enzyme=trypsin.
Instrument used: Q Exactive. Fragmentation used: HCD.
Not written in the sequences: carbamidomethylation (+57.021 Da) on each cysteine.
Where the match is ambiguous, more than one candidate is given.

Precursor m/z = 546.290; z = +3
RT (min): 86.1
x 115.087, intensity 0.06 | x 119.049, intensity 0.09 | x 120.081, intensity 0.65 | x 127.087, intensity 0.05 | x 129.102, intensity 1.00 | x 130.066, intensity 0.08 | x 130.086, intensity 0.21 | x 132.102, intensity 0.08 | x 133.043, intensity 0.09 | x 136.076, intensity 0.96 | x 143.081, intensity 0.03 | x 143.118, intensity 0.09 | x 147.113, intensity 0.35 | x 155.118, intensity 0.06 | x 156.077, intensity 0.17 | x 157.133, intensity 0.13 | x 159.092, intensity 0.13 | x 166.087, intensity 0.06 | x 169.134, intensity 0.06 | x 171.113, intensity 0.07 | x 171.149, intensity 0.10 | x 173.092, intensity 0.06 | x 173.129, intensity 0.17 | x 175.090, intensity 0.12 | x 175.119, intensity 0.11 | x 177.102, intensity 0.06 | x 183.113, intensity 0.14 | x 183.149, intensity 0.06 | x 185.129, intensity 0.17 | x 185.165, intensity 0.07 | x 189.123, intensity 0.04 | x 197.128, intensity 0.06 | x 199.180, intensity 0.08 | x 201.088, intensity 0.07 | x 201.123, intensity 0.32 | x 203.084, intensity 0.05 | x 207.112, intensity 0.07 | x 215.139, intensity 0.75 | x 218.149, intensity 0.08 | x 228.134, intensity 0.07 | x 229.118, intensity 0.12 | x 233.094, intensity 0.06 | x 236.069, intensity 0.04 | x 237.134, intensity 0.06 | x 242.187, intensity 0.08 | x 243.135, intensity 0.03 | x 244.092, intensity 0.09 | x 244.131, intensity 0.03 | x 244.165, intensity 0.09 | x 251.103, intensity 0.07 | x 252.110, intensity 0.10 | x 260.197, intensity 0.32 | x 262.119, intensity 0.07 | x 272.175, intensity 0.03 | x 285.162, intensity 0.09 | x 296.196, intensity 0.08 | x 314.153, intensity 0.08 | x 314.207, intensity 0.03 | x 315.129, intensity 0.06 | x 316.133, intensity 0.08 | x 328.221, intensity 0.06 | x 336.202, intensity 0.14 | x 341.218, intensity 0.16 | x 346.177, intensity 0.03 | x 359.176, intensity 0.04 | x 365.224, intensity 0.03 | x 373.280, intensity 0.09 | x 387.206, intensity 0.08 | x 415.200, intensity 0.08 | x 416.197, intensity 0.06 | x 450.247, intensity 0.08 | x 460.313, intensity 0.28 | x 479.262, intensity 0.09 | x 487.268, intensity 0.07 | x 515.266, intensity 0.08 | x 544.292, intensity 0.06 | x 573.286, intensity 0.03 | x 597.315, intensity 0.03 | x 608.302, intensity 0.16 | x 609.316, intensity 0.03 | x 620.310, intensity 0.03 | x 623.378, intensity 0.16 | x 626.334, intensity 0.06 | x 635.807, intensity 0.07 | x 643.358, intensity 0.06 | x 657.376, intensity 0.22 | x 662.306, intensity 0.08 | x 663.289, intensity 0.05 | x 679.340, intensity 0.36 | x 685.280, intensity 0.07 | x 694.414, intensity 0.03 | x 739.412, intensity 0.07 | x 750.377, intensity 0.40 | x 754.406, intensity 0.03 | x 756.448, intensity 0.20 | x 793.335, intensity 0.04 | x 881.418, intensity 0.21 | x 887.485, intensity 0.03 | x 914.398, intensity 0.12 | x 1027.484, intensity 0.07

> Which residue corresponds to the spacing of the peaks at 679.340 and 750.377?
The gap amounts to 71.037; the matching residue is alanine (A) at residue mass 71.037.

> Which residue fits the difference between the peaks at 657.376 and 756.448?
A residue mass of 99.068, that of valine (V), matches the observed gap of 99.072.

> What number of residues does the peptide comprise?
A total of 16 residues.

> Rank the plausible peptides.
LKGGMLGVMAAENFAK
Match probability: 0.99

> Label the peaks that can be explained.
120.081 (Imm-F), 129.102 (y1-H2O), 130.086 (y1-NH3), 147.113 (y1), 183.113 (y3++), 201.123 (y2-NH3), 218.149 (y2), 242.187 (b2), 315.129 (int AEN), 359.176 (int GGML), 479.262 (y4), 487.268 (b5), 608.302 (y5), 657.376 (b7), 679.340 (y6), 739.412 (b8-NH3), 750.377 (y7), 756.448 (b8), 881.418 (y8), 887.485 (b9)

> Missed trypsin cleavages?
1, after K2.

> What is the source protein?
Calcium/calmodulin-dependent protein kinase type IV (NEMVEDRAFT_v1g184645, A7S1X1), residues 297 to 312 (shared; other genes: 1).

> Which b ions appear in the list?
b2, b5, b7, b8 and b9.